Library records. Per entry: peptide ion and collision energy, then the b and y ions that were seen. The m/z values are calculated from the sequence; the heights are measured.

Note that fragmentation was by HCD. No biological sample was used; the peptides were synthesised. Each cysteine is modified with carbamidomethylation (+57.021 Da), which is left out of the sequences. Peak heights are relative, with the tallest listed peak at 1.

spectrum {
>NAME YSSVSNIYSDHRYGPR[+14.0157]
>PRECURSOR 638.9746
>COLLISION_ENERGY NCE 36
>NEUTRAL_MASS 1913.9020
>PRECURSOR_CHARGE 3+
mz,abundance,assignment
189.135,0.04,y1
251.103,0.11,b2
286.187,0.01,y2
331.690,0.01,y5^2+
338.135,0.02,b3
343.209,0.03,y3
400.220,1.00,y6^2+
457.733,0.02,y7^2+
501.249,0.06,y8^2+
506.272,0.07,y4
582.781,0.22,y9^2+
639.323,0.16,y10^2+
696.344,0.14,y11^2+
739.860,0.56,y12^2+
789.395,0.13,y13^2+
799.432,0.09,y6
832.911,0.36,y14^2+
876.427,0.25,y15^2+
1001.491,0.02,y8
1164.554,0.02,y9
}

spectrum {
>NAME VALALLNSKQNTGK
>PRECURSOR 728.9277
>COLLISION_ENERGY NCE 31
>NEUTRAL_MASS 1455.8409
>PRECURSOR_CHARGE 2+
mz,abundance,assignment
147.113,0.10,y1
171.113,0.56,b2
204.134,0.24,y2
284.197,0.88,b3
305.182,0.15,y3
355.234,0.88,b4
419.225,0.17,y4
438.730,0.03,y8^2+
468.318,0.47,b5
495.272,0.13,y9^2+
547.283,0.24,y5
551.814,0.26,y10^2+
581.402,0.12,b6
587.333,0.38,y11^2+
627.364,0.03,b12^2+
643.875,0.53,y12^2+
675.378,0.18,y6
679.394,0.22,y13^2+
695.445,0.03,b7
762.410,0.36,y7
876.453,1.00,y8
910.572,0.03,b9
989.537,0.93,y9
1038.631,0.04,b10
1102.621,0.52,y10
1152.674,0.04,b11
1173.659,0.35,y11
1253.721,0.03,b12
1286.743,0.07,y12
}

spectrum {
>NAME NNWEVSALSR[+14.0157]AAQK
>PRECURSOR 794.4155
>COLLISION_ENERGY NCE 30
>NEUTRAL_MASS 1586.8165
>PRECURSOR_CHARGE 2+
mz,abundance,assignment
147.113,0.06,y1
229.093,0.53,b2
415.172,0.39,b3
544.215,0.37,b4
674.394,0.13,y6
680.373,0.39,y12^2+
737.394,0.11,y13^2+
787.478,0.24,y7
858.516,0.36,y8
945.548,1.00,y9
1044.616,0.74,y10
1173.659,0.65,y11
1313.660,0.13,b12
1359.738,0.24,y12
}

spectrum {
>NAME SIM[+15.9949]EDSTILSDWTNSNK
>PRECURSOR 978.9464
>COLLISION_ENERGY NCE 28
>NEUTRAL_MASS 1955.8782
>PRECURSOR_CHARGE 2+
mz,abundance,assignment
147.113,0.05,y1
201.123,0.09,b2
261.156,0.06,y2
348.159,0.19,b3
462.231,0.15,y4
477.201,0.09,b4
563.278,0.22,y5
592.228,0.20,b5
679.260,0.09,b6
749.358,0.19,y6
780.308,0.05,b7
864.385,0.26,y7
878.888,0.11,y15^2+
893.392,0.09,b8
951.417,0.85,y8
1006.476,0.07,b9
1064.501,1.00,y9
1177.585,0.32,y10
1278.632,0.21,y11
1365.664,0.23,y12
1480.691,0.14,y13
1609.734,0.10,y14
}

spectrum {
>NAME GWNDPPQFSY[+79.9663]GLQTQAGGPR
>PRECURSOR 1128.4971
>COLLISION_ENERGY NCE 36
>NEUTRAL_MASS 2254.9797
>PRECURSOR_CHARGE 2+
mz,abundance,assignment
175.119,0.04,y1
244.108,0.35,b2
272.172,0.15,y2
329.193,0.14,y3
386.215,0.36,y4
457.252,0.33,y5
473.178,0.06,b4
570.231,0.05,b5
585.310,0.23,y6
667.283,0.05,b6
686.358,0.37,y7
795.359,0.05,y14^2+
814.417,0.30,y8
843.885,0.34,y15^2+
892.412,1.00,y16^2+
927.501,0.12,y9
942.410,0.06,b8
984.522,0.57,y10
1227.552,0.20,y11
1314.584,0.45,y12
1461.652,0.36,y13
1686.764,0.11,y15
}

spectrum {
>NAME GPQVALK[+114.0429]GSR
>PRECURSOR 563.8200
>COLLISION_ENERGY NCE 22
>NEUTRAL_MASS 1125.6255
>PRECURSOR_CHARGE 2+
mz,abundance,assignment
155.081,0.05,b2
175.119,0.10,y1
262.151,0.10,y2
283.140,0.27,b3
319.172,0.57,y3
382.208,0.40,b4
453.246,0.37,b5
486.783,0.11,y8^2+
561.310,0.49,y4
566.330,0.31,b6
674.394,0.53,y5
745.432,1.00,y6
808.468,0.58,b7
844.500,0.58,y7
865.489,0.09,b8
952.521,0.07,b9
972.559,0.17,y8
}

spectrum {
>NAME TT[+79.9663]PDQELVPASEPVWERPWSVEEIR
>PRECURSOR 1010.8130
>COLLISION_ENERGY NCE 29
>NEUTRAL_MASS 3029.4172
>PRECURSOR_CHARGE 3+
mz,abundance,assignment
175.119,0.01,y1
283.069,0.02,b2
288.203,0.03,y2
586.315,0.02,y9^2+
752.250,0.01,b6
841.936,0.08,y13^2+
949.973,0.02,y15^2+
985.492,0.01,y16^2+
1034.018,1.00,y17^2+
1083.553,0.21,y18^2+
1140.095,0.13,y19^2+
1204.616,0.07,y20^2+
1268.645,0.04,y21^2+
1326.159,0.01,y22^2+
1374.685,0.02,y23^2+
}

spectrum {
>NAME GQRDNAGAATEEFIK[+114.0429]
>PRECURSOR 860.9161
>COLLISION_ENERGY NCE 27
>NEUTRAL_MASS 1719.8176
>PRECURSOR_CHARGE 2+
mz,abundance,assignment
261.156,1.00,y1
342.188,0.03,b3
374.240,0.49,y2
457.215,0.04,b4
521.308,0.19,y3
536.244,0.04,b11^2+
571.258,0.04,b5
600.766,0.19,b12^2+
642.295,0.08,b6
650.351,0.07,y4
674.300,0.11,b13^2+
699.317,0.07,b7
730.842,0.03,b14^2+
770.354,0.16,b8
779.393,0.03,y5
832.405,0.13,y14^2+
841.391,0.23,b9
880.441,0.06,y6
942.439,0.13,b10
951.478,0.04,y7
1071.481,0.20,b11
1079.537,0.03,y9
1150.574,0.03,y10
1200.524,0.44,b12
1347.592,0.45,b13
1460.676,0.56,b14
}

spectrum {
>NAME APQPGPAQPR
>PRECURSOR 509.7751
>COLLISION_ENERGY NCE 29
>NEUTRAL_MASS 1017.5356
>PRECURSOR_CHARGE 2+
mz,abundance,assignment
169.097,0.08,b2
175.119,0.02,y1
272.172,0.10,y2
284.664,0.04,y5^2+
297.156,0.07,b3
313.174,0.03,y6^2+
361.701,0.16,y7^2+
400.230,0.03,y3
425.730,0.02,y8^2+
451.230,0.03,b5
471.267,0.02,y4
474.257,0.07,y9^2+
568.320,0.06,y5
625.342,0.11,y6
722.394,1.00,y7
850.453,0.10,y8
}

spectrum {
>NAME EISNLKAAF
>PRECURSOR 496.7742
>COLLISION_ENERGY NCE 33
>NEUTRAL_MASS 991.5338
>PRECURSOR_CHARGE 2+
mz,abundance,assignment
166.086,1.00,y1
237.123,0.11,y2
243.134,0.13,b2
436.255,0.30,y4
549.340,0.17,y5
663.382,0.07,y6
750.414,0.30,y7
756.425,0.04,b7
827.462,0.03,b8
}

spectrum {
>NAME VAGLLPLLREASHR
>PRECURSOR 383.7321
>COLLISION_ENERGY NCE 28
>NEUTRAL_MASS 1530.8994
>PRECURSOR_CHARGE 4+
mz,abundance,assignment
171.113,0.08,b2
175.119,0.04,y1
228.134,0.04,b3
341.218,0.02,b4
360.209,0.17,y9^3+
397.903,0.01,y10^3+
434.741,0.08,y7^2+
491.283,0.11,y8^2+
539.809,1.00,y9^2+
596.352,0.22,y10^2+
652.893,0.04,y11^2+
681.404,0.07,y12^2+
}

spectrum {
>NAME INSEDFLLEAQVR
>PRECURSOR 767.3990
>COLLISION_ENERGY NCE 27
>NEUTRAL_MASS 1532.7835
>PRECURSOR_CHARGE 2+
mz,abundance,assignment
175.119,0.10,y1
228.134,0.43,b2
274.187,0.10,y2
315.166,0.13,b3
402.246,0.15,y3
444.209,0.05,b4
473.283,0.44,y4
559.236,0.10,b5
602.326,0.74,y5
653.836,0.02,y11^2+
706.304,0.13,b6
710.857,0.03,y12^2+
715.410,1.00,y6
819.388,0.10,b7
828.494,0.64,y7
932.472,0.04,b8
975.562,0.38,y8
1061.515,0.02,b9
1090.589,0.48,y9
1132.552,0.02,b10
1219.632,0.20,y10
1306.664,0.68,y11
1420.707,0.09,y12
}

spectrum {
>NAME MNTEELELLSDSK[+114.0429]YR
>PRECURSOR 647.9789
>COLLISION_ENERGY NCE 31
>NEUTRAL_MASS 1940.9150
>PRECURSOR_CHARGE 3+
mz,abundance,assignment
175.119,0.05,y1
246.091,0.16,b2
334.180,0.02,y4^2+
338.182,0.09,y2
347.138,0.05,b3
391.693,0.01,y5^2+
435.209,0.09,y6^2+
476.181,0.02,b4
491.751,0.05,y7^2+
548.293,0.04,y8^2+
580.320,0.07,y3
605.224,0.04,b5
667.352,0.27,y4
669.357,0.01,y10^2+
718.308,0.05,b6
782.379,0.31,y5
798.399,0.01,y12^2+
847.350,0.14,b7
848.923,0.03,y13^2+
869.411,1.00,y6
905.945,0.03,y14^2+
960.434,0.06,b8
982.495,0.42,y7
1095.579,0.16,y8
1224.622,0.08,y9
1337.706,0.02,y10
1466.749,0.02,y11
}